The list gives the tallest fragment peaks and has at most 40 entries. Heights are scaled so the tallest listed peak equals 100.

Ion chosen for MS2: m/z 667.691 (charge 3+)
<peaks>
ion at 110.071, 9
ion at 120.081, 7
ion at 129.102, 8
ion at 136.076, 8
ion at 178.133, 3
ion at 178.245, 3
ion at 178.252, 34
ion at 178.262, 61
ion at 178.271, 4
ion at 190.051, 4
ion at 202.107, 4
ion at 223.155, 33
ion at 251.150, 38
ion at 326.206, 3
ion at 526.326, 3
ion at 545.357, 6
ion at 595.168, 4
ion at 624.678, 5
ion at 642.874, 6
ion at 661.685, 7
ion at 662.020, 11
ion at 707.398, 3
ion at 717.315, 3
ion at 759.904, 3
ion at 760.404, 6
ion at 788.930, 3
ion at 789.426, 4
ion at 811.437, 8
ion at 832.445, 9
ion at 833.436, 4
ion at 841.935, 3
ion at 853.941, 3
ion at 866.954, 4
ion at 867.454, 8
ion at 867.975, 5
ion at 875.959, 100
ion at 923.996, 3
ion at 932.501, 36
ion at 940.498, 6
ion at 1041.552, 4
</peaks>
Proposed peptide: HLSSYEIITPWRLTRE
Chance of being right: 90%
Alternative assignments: nothing close
Modified residues: none; Elemental formula: C91H141N25O26; Theoretical neutral mass: 2000.0480 Da; Intensity explained: 62%; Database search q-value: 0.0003; Observed mass: 2000.051 Da; Residues the ladder does not order: I7-E16
Explained peaks: 642.874 -> y10++, 707.398 -> y11++, 788.930 -> y12++, 832.445 -> y13++, 875.959 -> y14++, 932.501 -> y15++, 251.150 -> b2, 717.315 -> b6, 940.498 -> y7-NH3, 1041.552 -> y8-NH3, 866.954 -> y14-H2O++, 867.454 -> y14-NH3++, 923.996 -> y15-NH3++, 223.155 -> a2, 661.685 -> parent-H2O+++, 662.020 -> parent-NH3+++, 110.071 -> imm H, 136.076 -> imm Y, 789.426 -> y12++ 13C

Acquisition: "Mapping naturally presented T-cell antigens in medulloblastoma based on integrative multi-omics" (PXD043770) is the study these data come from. Sample origin: Homo sapiens. Experimental condition: material: brain tumor tissue; clinical group: medulloblastoma; extract: HLA class II immunoprecipitation (Tü39 and L243). The workflow contained no protease digestion step. Fragment spectra were generated by HCD and measured on Orbitrap Fusion Lumos.